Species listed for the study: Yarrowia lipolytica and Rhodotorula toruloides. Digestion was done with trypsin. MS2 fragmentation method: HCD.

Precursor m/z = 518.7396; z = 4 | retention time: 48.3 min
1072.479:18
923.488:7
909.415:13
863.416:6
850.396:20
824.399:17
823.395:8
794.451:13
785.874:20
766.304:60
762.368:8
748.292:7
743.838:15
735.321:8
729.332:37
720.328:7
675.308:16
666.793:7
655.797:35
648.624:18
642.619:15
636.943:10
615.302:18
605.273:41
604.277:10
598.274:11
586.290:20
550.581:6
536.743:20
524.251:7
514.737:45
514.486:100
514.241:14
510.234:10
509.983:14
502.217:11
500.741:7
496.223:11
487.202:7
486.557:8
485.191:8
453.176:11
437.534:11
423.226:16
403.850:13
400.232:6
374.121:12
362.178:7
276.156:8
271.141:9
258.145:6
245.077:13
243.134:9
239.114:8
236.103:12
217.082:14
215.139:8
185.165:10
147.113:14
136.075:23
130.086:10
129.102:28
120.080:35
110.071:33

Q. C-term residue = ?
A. The residue is lysine (K).

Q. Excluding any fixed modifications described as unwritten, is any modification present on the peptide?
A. No modifications to list.

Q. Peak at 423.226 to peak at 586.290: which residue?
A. The two peaks differ by 163.064; this matches tyrosine (Y), residue mass 163.063.

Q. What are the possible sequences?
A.
1) KDEEIFTHYGEHYFEK, 99%

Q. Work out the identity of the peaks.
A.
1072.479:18 y8
923.488:7 unassigned
909.415:13 y7
863.416:6 b7
850.396:20 y13^2
824.399:17 unassigned
823.395:8 unassigned
794.451:13 unassigned
785.874:20 y12^2
766.304:60 unassigned
762.368:8 b6
748.292:7 unassigned
743.838:15 b12^2
735.321:8 b12-17^2
729.332:37 y11^2
720.328:7 y11-18^2
675.308:16 b11^2
666.793:7 b11-17^2
655.797:35 y10^2
648.624:18 y15^3
642.619:15 b15^3
636.943:10 unassigned
615.302:18 b5
605.273:41 y9^2
604.277:10 unassigned
598.274:11 b5-17
586.290:20 y4
550.581:6 b13^3
536.743:20 y8^2
524.251:7 y12^3
514.737:45 precursor-17^4 iso1
514.486:100 precursor-17^4
514.241:14 precursor-18^4
510.234:10 unassigned
509.983:14 unassigned
502.217:11 b4
500.741:7 b8^2
496.223:11 b12^3
487.202:7 int. DEEI
486.557:8 y11^3
485.191:8 b4-17
453.176:11 unassigned
437.534:11 y10^3
423.226:16 y3
403.850:13 y9^3
400.232:6 unassigned
374.121:12 int. DEE
362.178:7 y5^2
276.156:8 y2
271.141:9 unassigned
258.145:6 y2-18
245.077:13 int. DE
243.134:9 int. EI
239.114:8 int. TH
236.103:12 unassigned
217.082:14 int. DE-28
215.139:8 int. EI-28
185.165:10 unassigned
147.113:14 y1
136.075:23 Y immonium
130.086:10 y1-17
129.102:28 y1-18
120.080:35 F immonium
110.071:33 H immonium

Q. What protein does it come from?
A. RHTO0S05e02102g1_1 (RHTO0S_05e02102g, A0A061B023, Rhodotorula toruloides), residues 245 to 260; number of other genes with the same peptide: 3.

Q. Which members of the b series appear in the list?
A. b4, b5, b6, b7, b8, b11, b12, b13 and b15.